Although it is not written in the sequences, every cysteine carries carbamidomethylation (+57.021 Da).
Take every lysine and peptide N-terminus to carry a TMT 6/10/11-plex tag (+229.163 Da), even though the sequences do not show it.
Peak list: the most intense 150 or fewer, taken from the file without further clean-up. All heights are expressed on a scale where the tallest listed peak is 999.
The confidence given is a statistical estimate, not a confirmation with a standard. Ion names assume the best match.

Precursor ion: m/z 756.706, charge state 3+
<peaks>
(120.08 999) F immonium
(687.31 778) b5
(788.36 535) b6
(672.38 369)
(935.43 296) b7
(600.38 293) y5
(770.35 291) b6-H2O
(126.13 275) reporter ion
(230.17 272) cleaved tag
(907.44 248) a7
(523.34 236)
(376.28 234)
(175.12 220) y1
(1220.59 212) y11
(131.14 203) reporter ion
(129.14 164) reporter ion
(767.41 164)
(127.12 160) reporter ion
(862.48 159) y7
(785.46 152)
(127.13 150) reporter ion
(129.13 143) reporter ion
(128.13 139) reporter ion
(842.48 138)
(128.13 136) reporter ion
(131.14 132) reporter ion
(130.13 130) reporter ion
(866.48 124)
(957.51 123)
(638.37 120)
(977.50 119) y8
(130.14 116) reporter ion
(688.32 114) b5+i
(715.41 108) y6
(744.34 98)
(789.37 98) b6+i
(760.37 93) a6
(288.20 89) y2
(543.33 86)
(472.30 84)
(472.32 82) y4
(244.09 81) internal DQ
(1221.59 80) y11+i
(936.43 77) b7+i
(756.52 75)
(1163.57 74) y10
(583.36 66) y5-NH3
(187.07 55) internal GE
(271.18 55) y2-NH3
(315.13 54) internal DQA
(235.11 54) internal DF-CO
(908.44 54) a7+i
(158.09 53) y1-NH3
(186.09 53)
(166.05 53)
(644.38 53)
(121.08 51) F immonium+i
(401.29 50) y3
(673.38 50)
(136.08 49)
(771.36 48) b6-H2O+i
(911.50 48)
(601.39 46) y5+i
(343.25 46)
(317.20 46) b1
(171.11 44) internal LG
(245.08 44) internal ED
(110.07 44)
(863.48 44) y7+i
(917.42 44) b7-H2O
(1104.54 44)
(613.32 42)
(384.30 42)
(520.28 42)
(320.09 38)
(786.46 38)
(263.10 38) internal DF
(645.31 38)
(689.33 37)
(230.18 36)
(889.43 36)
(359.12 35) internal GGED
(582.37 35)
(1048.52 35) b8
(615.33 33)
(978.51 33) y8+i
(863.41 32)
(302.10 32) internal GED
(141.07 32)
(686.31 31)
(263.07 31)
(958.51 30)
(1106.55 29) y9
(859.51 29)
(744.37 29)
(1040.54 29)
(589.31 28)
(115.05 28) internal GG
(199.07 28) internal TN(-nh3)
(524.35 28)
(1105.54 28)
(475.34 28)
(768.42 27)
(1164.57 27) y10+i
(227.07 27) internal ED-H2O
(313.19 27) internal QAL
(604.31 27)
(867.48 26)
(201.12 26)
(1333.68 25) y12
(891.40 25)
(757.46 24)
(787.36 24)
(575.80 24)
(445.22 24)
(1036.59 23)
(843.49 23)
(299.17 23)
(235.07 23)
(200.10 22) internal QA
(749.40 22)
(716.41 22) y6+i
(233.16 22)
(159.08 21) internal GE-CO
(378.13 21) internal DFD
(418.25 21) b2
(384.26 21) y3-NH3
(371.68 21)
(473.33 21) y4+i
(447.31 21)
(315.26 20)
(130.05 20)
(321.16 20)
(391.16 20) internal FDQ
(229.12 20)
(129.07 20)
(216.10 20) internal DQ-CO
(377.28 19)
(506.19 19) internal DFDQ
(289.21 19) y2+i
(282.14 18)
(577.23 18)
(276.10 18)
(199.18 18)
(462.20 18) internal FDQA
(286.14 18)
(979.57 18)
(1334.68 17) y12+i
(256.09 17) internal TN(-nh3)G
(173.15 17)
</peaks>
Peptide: STN(-nh3)GDTFLGGEDFDQALLR (about even)
Neutral mass: 2267.096 Da

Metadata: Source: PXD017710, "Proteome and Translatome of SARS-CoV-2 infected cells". The sample was sourced from Homo sapiens. The protease used was trypsin. The fragmentation method was HCD, and the measurements were made on Q Exactive HF.